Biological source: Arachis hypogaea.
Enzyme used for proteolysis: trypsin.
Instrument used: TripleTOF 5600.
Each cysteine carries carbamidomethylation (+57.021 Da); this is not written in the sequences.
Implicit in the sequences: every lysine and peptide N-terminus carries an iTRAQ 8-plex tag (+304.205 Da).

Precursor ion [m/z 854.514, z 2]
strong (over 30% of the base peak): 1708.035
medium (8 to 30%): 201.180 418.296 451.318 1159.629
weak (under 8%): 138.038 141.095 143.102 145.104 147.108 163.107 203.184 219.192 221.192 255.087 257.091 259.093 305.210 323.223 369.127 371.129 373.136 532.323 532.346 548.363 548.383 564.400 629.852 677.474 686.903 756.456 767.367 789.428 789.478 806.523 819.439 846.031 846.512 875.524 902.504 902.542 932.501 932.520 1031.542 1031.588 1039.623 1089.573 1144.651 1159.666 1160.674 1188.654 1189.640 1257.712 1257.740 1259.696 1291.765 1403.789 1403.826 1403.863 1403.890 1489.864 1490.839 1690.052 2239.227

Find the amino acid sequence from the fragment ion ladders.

Precursor m/z 854.514 at 2+ works out to 1707.013 Da neutral mass.

With water plus a proton (19.018) as the starting point, the y ladder from the C-terminus reads:
y1 451.318: +432.300 = K(+304.21)
y2 564.400: +113.082 = L/I
y3 677.474: +113.074 = L/I
y4 806.523: +129.049 = E
Beyond the last y ion, up to the whole peptide (MH+): 901.50 = an unresolved gap

From the N-terminus, the b series, with one proton (1.007) as its origin:
b1 418.296: +417.289 = L/I with the terminal +304.21
b2 532.346: +114.050 = N
b4 789.428: +257.082 = possibly C(+57.02) + P, or E + Q
b 1144.651: +355.223 = an unresolved gap
b 1257.740: +113.089 = L/I
From the final b ion to the whole peptide (MH+ minus water): 432.27 = K(+304.21)

Across the two ladders, b 789.428 to the complement of y 806.523: 113.08 = L/I

Result: LN[257.082]LELLK, incomplete where a mass is shown. Each L may be isoleucine.

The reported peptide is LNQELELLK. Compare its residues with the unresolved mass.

- QE: calculated 257.101, observed 257.082
The peptide's calculated mass is 1707.039 Da.

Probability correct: 90%
Identified fragments:
451.32: y(1)
564.40: y(2)
677.47: y(3)
806.52: y(4)
418.30: b(1)
532.35: b(2)
789.43: b(4)
902.54: b(5)
1031.59: b(6)
1144.65: b(7)
1257.74: b(8)
1159.67: y(7)-NH3
1708.04: p
305.21: tag ion